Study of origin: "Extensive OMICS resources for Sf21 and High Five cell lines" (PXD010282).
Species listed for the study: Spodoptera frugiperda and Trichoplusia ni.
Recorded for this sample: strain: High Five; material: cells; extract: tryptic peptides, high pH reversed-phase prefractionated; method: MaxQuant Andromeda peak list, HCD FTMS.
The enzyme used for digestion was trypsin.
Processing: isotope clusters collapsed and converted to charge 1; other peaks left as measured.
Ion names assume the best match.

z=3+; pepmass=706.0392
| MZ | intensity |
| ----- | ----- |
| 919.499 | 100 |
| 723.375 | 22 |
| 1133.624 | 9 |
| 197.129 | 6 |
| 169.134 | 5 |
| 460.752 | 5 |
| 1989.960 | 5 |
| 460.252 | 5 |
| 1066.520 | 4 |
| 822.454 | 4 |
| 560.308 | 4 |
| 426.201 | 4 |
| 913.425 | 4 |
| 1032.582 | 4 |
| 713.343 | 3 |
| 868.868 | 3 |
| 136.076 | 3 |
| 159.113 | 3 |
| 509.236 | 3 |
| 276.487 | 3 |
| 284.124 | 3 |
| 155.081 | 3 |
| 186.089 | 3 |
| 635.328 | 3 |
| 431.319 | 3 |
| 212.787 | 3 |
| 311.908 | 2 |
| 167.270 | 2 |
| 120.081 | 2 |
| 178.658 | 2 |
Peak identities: 560.308 y5; 723.375 y6; 822.454 y7; 919.499 y8; 460.252 y8++; 1032.582 y9; 1133.624 y10; 155.081 b2; 284.124 b3; 426.201 b5; 509.236 b6-H2O; 1066.520 b12-H2O; 169.134 internal PV-CO; 186.089 internal GQ; 197.129 internal PV; 136.076 immonium Y; 460.752 y8++ 13C
Match: GPEAATGGQTLTLPVYLNSAR
Match confidence: 90%
Matched intensity: 83%
Bonds covered: 9 of 20
Order not shown by the fragments: G1-P2, T6-L11, L17-R21